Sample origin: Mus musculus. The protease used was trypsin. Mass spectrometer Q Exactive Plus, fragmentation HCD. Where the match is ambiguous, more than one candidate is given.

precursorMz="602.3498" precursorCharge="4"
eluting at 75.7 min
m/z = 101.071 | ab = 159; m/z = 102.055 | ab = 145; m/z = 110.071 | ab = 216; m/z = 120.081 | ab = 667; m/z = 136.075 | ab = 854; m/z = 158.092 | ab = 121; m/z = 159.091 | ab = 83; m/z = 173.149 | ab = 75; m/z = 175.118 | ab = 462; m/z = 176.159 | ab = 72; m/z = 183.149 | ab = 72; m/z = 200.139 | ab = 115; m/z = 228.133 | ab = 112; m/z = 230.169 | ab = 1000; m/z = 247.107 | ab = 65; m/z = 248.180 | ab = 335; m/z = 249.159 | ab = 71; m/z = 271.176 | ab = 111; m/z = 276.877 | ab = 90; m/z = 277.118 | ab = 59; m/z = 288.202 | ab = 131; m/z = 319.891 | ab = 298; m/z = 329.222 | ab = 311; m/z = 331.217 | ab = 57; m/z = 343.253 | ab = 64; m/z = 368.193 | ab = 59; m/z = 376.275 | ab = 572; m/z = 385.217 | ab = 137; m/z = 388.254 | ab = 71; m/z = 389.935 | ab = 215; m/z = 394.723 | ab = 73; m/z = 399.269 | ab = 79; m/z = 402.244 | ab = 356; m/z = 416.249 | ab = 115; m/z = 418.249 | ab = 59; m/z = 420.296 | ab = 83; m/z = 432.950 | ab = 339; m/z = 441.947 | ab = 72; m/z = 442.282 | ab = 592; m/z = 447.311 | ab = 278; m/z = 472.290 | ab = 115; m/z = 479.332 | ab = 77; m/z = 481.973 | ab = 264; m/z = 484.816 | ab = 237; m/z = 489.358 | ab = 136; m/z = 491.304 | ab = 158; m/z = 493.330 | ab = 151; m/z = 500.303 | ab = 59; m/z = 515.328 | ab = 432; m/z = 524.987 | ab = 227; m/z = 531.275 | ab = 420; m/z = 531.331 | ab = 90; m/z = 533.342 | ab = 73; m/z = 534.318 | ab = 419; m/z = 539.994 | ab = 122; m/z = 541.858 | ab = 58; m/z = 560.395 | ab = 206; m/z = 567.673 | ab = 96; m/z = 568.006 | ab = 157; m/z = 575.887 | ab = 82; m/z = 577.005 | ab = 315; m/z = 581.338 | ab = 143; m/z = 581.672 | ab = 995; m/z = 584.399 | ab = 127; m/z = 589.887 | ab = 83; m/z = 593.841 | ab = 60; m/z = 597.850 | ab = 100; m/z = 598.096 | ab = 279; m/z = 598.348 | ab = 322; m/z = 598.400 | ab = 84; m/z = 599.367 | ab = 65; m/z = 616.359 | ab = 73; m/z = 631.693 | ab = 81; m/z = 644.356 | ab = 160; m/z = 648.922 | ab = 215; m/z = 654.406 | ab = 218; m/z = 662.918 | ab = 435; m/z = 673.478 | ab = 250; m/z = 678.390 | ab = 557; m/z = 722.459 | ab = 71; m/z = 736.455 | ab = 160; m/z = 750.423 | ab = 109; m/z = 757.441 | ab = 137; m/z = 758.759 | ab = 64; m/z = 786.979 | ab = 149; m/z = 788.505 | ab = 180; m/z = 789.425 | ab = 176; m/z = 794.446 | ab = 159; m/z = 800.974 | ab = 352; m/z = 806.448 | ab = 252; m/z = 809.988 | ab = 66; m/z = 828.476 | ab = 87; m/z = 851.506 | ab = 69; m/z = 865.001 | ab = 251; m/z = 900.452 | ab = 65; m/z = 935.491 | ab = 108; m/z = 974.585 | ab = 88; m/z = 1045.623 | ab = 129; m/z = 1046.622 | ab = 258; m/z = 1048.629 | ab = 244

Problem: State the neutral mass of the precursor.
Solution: With 1.00728 as the proton mass, (m/z − 1.00728) × 4 = 2405.370 Da.

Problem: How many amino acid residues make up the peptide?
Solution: It contains 15 residues.

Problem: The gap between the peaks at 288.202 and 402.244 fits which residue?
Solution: A residue mass of 114.043, that of asparagine (N), matches the observed gap of 114.042.

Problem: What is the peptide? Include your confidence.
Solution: (tmt)-IRK(tmt)EPLEFEQYLNLR
Reliability: almost certain

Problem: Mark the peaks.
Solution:
101.071 imm. Q
102.055 imm. E
120.081 imm. F
136.075 imm. Y
158.092 y1-NH3
175.118 y1
200.139 internal-LN-CO
228.133 internal-LN
230.169 cleaved tag
271.176 y2-NH3
277.118 internal-EF
288.202 y2
329.222 b4+++
343.253 b1
385.217 y3-NH3
399.269 b6+++
402.244 y3
420.296 b3-NH3++
442.282 b7+++
484.816 b4-NH3++
491.304 b8+++
493.330 b4++
515.328 y4
533.342 b5-NH3++
534.318 b9+++
541.858 b5++
577.005 b10+++
589.887 b6-NH3++
597.850 p-H2O++++
598.096 p-NH3++++
598.348 p-NH3++++ iso1
598.400 b6++
654.406 b7-NH3++
662.918 b7++
678.390 y5
736.455 b8++
789.425 y6-NH3
800.974 b9++
806.448 y6
865.001 b10++
935.491 y7

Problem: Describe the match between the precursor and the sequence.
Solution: -5.6 ppm, based on a calculated m/z of 602.3532.

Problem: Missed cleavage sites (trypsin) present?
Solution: Cleavage did not occur after R2 and K3; the total is 2.